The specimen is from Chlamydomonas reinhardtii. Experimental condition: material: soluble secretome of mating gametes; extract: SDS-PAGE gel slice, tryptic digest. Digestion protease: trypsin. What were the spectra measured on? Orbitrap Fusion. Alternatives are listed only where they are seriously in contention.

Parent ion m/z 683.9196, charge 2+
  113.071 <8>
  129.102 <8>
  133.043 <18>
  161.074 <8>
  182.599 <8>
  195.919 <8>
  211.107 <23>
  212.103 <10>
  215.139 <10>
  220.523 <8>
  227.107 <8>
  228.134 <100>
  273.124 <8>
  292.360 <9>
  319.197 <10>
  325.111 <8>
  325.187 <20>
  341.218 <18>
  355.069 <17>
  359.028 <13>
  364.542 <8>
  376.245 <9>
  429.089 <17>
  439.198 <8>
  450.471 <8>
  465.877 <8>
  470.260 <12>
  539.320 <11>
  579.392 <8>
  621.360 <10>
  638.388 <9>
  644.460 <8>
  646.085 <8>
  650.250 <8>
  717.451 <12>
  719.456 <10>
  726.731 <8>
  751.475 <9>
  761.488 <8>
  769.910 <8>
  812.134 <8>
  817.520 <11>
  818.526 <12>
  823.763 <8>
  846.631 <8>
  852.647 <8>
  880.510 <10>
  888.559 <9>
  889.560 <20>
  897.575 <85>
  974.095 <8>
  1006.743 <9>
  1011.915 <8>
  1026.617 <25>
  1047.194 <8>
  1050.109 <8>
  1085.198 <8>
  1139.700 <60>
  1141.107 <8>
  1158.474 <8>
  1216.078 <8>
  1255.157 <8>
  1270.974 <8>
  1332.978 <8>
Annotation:
- 129.10: y1-H2O+
- 211.11: b2-NH3+
- 228.13: b2+
- 325.19: internal PNI
- 341.22: b3+
- 470.26: b4+
- 539.32: internal PNITL
- 638.39: internal PNITLV
- 897.58: y8+
- 1026.62: y9+
- 1139.70: y10+
Top hit: VQLEPNITLVLK - probable
Modified residues: none; Formula: C63H111N15O18; Calculated mass: 1365.8232 Da; Mass error: +1.1 ppm; Cleavages seen: 3 of 11; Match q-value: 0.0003; Protein match: Radial spoke head protein 9 homolog (RSP9, Q27YU5); Location: 2-13; Species: Chlamydomonas reinhardtii; Order not shown by the fragments: V1-Q2, P5-K12